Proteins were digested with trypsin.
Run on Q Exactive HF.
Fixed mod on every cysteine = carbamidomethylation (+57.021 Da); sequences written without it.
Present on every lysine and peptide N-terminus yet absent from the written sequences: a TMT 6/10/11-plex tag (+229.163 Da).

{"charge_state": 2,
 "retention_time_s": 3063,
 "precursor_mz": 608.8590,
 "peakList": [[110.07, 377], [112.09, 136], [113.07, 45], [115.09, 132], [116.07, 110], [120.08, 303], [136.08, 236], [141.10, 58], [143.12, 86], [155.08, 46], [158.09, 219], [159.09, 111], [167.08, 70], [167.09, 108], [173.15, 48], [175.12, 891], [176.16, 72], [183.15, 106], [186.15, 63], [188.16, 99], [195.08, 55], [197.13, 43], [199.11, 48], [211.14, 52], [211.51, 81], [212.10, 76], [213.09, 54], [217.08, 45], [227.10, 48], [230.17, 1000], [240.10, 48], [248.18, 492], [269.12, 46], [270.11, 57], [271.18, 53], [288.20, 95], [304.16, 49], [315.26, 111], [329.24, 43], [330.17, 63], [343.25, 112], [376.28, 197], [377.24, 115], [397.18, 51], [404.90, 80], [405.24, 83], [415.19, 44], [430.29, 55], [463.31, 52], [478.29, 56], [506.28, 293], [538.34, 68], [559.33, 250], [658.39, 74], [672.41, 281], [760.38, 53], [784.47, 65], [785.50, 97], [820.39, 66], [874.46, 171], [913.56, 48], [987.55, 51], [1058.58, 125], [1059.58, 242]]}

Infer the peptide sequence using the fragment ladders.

Precursor m/z 608.8590 at 2+ works out to 1215.703 Da neutral mass.

The y ladder begins at 19.018 (water plus a proton) and is read from the C-terminus:
y1 175.12: +156.10 = R
y2 304.16: +129.04 = E
y ion 658.39: +354.23 = a stretch of undetermined residues
y ion 874.46: +216.07 = a gap that could be D + T, or E + S
Last y ion to whole peptide (MH+): 342.25 = L/I with the terminal +229.16

b ions in order from the N-terminus, measured from a proton (1.007):
b1 343.25: +342.24 = L/I with the terminal +229.16
b2 430.29: +87.04 = S
b3 559.33: +129.04 = E
b4 672.41: +113.08 = L/I
b5 785.50: +113.09 = L/I
b6 913.56: +128.06 = Q
The gap from the last b ion to the whole peptide (MH+, less water) is 285.14, which corresponds to a gap that could be E + R, or V + W

The peptide matched here is ISELIQER; its mass is calculated as 1215.703 Da. Telling L from I takes more than these masses.

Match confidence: 0.99
Peak annotations: 112.09 imm(R-NH3), 158.09 y1-NH3, 175.12 y1, 230.17 whole tag, 304.16 y2, 315.26 a1, 330.17 internal SEL, 343.25 b1, 415.19 y3-NH3, 430.29 b2, 559.33 b3, 658.39 y5, 672.41 b4, 785.50 b5, 874.46 y7, 913.56 b6